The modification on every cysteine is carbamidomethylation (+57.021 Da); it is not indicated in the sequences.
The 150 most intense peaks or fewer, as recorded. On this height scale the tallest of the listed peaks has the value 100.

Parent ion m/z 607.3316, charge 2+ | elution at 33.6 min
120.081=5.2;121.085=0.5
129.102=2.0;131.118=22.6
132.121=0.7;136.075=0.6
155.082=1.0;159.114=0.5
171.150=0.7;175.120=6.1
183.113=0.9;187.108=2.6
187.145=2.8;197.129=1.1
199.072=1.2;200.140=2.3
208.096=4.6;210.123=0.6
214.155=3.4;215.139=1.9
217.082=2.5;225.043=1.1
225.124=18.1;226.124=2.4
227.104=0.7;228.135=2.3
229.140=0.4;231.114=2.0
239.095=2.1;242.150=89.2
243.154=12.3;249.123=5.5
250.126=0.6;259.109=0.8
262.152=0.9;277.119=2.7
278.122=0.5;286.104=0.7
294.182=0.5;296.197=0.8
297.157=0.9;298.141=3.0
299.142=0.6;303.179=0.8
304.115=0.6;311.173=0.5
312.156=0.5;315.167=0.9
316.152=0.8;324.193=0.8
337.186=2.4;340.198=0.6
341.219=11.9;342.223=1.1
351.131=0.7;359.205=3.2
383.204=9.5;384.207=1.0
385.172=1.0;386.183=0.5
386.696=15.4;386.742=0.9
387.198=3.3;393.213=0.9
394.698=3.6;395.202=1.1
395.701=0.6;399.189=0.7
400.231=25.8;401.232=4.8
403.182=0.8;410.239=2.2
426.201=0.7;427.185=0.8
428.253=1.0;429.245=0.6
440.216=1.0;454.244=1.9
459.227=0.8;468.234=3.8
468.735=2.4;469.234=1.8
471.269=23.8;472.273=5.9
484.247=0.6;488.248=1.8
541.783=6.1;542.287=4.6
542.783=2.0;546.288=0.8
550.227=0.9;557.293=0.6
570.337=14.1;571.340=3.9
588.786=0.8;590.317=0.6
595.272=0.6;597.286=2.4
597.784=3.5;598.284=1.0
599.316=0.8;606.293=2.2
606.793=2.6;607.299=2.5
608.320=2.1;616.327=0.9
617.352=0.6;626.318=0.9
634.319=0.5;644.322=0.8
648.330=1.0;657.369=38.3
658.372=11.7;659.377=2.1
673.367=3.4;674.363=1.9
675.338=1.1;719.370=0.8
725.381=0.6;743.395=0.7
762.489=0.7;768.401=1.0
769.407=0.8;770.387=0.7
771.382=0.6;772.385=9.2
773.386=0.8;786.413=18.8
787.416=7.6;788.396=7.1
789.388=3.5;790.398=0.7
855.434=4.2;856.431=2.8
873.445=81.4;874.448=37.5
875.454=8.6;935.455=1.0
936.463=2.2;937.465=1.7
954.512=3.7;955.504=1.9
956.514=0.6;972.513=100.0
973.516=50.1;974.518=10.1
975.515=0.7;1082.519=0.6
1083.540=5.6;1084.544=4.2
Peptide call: LQVSESVAPGAR
Match confidence: 99%
Could also be: nothing close
Modified residues: none; Molecular formula: C51H88N16O18; Calculated mass: 1212.6463 Da; Precursor error: +2.0 ppm; Backbone bonds with an ion: 9 of 11; Protein match: Protocadherin alpha-C2 (PCDHAC2, Q9Y5I4); Organism: Homo sapiens; Order not shown by the fragments: L1-Q2, G10-A11
Ion assignments: 175.120 y1+; 303.179 y3+; 400.231 y4+; 471.269 y5+; 570.337 y6+; 657.369 y7+; 786.413 y8+; 873.445 y9+; 972.513 y10+; 242.150 b2+; 341.219 b3+; 428.253 b4+; 557.293 b5+; 644.322 b6+; 743.395 b7+; 383.204 y4-NH3+; 454.244 y5-NH3+; 768.401 y8-H2O+; 855.434 y9-H2O+; 1083.540 y11-NH3+; 541.783 y11-H2O++; 225.124 b2-NH3+; 324.193 b3-NH3+; 410.239 b4-H2O+; 626.318 b6-H2O+; 725.381 b7-H2O+; 214.155 a2+; 616.327 a6+; 155.082 internal PG; 159.114 internal VS-CO; 187.108 internal VS; 199.072 internal SE-H2O; 200.140 internal QV-CO; 217.082 internal SE; 228.135 internal QV; 286.104 internal SES-H2O; 297.157 internal APGA; 298.141 internal VSE-H2O; 304.115 internal SES; 315.167 internal QVS; 316.152 internal VSE; 403.182 internal VSES; 229.140 internal QV 13C; 243.154 b2+ 13C; 299.142 internal VSE-H2O 13C; 342.223 b3+ 13C; 384.207 y4-NH3+ 13C; 401.232 y4+ 13C; 472.273 y5+ 13C; 542.287 y11-H2O++ 13C; 571.340 y6+ 13C; 658.372 y7+ 13C; 659.377 y7+ 13C2; 769.407 y8-H2O+ 13C; 787.416 y8+ 13C; 856.431 y9-H2O+ 13C; 874.448 y9+ 13C; 875.454 y9+ 13C2; 973.516 y10+ 13C; 974.518 y10+ 13C2; 975.515 y10+ 13C3; 1084.544 y11-NH3+ 13C

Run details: The sample derives from Homo sapiens. For these spectra the fragmentation method was HCD.